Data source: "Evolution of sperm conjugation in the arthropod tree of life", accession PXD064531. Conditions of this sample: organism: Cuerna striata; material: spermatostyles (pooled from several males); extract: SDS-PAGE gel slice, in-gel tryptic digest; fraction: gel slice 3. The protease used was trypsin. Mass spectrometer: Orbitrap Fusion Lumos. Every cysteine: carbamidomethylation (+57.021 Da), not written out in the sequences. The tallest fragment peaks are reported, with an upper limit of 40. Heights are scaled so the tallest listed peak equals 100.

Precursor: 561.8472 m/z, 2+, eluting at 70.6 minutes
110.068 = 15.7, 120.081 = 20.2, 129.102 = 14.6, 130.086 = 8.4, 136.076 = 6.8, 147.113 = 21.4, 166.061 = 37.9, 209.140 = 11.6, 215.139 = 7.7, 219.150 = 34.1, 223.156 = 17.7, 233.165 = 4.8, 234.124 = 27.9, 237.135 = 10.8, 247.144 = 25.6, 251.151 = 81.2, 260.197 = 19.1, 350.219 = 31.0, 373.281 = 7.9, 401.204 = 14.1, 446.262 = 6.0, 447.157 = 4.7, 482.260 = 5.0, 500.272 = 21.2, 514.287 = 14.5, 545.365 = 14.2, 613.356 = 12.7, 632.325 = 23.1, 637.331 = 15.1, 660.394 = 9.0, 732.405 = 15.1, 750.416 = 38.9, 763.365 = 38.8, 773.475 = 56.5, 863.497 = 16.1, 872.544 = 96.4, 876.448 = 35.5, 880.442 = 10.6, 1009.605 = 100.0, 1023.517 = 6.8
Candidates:
#1 IHVLDTAIIK | 99%
Mods: none | Chemical formula: C52H91N13O14 | Monoisotopic mass: 1121.6808 Da | Precursor mass error: -0.9 ppm | Backbone bonds with an ion: 8 of 9 | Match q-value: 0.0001 | Protein match: LIM zinc-binding domain-containing protein (g.33742, A0A1B6FUU7) | Protein positions: 202-211 | Neutral mass: 1121.680 Da | Order not fixed by the main ion series: T6-A7
Assigned peaks:
* 129.102 = y1-H2O
* 130.086 = y1-NH3
* 147.113 = y1
* 209.140 = int. HV-CO
* 223.156 = a2
* 237.135 = int. HV
* 251.151 = b2
* 260.197 = y2
* 350.219 = b3
* 373.281 = y3
* 401.204 = int. LDTA
* 545.365 = y5
* 660.394 = y6
* 732.405 = b7-H2O
* 750.416 = b7
* 773.475 = y7
* 863.497 = b8
* 872.544 = y8
* 1009.605 = y9